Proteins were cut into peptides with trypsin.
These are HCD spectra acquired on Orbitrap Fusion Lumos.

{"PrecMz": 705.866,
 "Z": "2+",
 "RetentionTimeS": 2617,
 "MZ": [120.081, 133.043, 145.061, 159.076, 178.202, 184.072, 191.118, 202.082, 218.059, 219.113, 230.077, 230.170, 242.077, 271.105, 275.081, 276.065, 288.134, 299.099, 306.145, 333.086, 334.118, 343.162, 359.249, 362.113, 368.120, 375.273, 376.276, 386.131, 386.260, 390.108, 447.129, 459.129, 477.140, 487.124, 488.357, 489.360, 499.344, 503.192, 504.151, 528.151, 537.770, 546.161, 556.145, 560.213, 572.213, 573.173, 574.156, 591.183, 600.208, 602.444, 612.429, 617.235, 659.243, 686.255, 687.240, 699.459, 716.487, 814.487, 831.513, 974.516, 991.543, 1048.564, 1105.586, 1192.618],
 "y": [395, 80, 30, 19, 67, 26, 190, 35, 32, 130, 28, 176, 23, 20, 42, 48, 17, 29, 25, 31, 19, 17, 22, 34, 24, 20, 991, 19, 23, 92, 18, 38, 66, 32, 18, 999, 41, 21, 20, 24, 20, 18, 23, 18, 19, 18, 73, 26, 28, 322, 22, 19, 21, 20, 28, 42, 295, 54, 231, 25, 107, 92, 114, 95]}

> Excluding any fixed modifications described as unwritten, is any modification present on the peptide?
Yes, it carries carbamidomethylation on C6 and a TMT 6/10/11-plex tag on K11.

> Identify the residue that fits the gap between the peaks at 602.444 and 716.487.
The step is 114.043; asparagine (N) has residue mass 114.043 and matches it.

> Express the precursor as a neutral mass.
1409.717 Da, where the mass equals 2 times (m/z − 1.00728).

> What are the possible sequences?
FASGGC(+57.02)DNLIK(+229.16)
Probability: 99%
Next best: none in contention

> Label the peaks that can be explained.
120.081: Imm-F, 133.043: Imm-C(cam), 145.061: int(SG), 159.076: int(AS), 184.072: int(SGG-H2O), 191.118: a2, 202.082: int(SGG), 218.059: int(GC(+57.02)), 219.113: b2, 230.077: int(DN), 230.170: whole tag, 275.081: int(GGC(+57.02)), 276.065: int(C(+57.02)D), 288.134: b3-H2O, 306.145: b3, 333.086: int(GC(+57.02)D), 343.162: int(DNL), 359.249: y1-NH3, 362.113: int(SGGC(+57.02)), 376.276: y1, 390.108: int(C(+57.02)DN), 447.129: int(GC(+57.02)DN), 489.360: y2, 503.192: int(C(+57.02)DNL), 602.444: y3, 699.459: y4-NH3, 716.487: y4, 814.487: y5-NH3, 831.513: y5, 974.516: y6-NH3, 991.543: y6, 1048.564: y7, 1105.586: y8, 1192.618: y9

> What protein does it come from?
Protein SEC13 homolog (Sec13, Q9D1M0), residues 182 to 192.

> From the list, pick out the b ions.
b2 and b3.